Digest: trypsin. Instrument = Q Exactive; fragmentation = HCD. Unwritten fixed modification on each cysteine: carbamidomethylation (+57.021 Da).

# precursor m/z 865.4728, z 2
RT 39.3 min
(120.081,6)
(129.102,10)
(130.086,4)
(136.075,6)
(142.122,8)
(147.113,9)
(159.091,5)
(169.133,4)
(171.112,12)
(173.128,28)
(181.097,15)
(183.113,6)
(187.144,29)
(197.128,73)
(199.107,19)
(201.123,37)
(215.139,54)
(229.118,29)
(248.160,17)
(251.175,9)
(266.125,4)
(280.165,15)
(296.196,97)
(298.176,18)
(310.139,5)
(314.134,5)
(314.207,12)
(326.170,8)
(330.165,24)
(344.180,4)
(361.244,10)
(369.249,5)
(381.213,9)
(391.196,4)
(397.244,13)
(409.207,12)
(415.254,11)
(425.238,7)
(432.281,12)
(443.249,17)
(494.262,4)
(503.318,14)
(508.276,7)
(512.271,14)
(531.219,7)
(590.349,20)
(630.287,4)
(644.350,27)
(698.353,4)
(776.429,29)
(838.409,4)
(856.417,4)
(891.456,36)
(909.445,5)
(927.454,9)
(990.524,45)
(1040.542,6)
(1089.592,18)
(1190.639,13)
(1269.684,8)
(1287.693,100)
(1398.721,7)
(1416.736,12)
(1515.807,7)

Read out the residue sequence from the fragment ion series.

The precursor ion (m/z 865.4728, charge 2+) has a neutral mass of 1728.931 Da.

y ions in order from the C-terminus, measured from water plus a proton (19.018):
y1 147.113: +128.095 = K
y2 248.160: +101.047 = T
y3 361.244: +113.084 = L/I
y4 432.281: +71.037 = A
y5 503.318: +71.037 = A
y6 590.349: +87.031 = S
y7 776.429: +186.080 = W
y8 891.456: +115.027 = D
y9 990.524: +99.068 = V
y10 1089.592: +99.068 = V
y11 1190.639: +101.047 = T
y12 1287.693: +97.054 = P
y13 1416.736: +129.043 = E
y14 1515.807: +99.071 = V
Last y -> MH+ (whole peptide): 214.13 = possibly L/I + T (order not shown)

The b-ion series, read from the N-terminus, with a start of 1.007 (one proton):
b2 215.139: +214.132 = possibly L/I + T (order not shown)
b3 314.207: +99.068 = V
b4 443.249: +129.042 = E

Partial sequence: [214.132]VEPTVVDWSAALTK. I and L are not distinguished.

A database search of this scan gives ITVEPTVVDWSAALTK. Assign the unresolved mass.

The gap of 214.132 is IT, calculated 214.132.
The peptide's calculated mass is 1728.930 Da.

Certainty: very high, 99%
What each peak is:
y1	147.113
y2	248.160
y3	361.244
y4	432.281
y5	503.318
y6	590.349
y7	776.429
y8	891.456
y9	990.524
y10	1089.592
y11	1190.639
y12	1287.693
y12++	644.350
y13	1416.736
y14	1515.807
b2	215.139
b3	314.207
b4	443.249
y1-H2O	129.102
y1-NH3	130.086
y4-NH3	415.254
y12-H2O	1269.684
y13-H2O	1398.721
b2-H2O	197.128
b3-H2O	296.196
b4-H2O	425.238
a2	187.144
internal-PT-CO	171.112
internal-TV-CO	173.128
internal-PT-H2O	181.097
internal-TV-H2O	183.113
internal-PT	199.107
internal-TV	201.123
internal-VE	229.118
internal-PTV-H2O	280.165
internal-PTV	298.176
internal-VEP	326.170
internal-TVE	330.165
internal-PTVV	397.244
internal-PTVVD	512.271
internal-PTVVDW	698.353
immonium W	159.091